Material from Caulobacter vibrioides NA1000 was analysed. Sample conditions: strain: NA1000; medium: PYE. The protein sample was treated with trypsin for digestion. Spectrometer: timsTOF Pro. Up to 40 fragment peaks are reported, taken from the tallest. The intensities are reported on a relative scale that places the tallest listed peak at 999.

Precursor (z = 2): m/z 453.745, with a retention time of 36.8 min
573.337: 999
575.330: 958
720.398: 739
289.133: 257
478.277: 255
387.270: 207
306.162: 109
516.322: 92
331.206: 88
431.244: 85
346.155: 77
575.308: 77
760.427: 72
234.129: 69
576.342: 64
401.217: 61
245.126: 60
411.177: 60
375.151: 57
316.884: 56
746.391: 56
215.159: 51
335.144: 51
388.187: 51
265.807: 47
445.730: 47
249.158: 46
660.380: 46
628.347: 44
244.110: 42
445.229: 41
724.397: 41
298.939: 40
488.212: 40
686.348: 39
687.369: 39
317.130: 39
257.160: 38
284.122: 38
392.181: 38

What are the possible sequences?
WFGEIVR (firm)

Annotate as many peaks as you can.
y3 (387.270), y4 (516.322), y5 (573.337), y6 (720.398), y2-17 (257.160), a2 (306.162), precursor-17^2+ (445.229)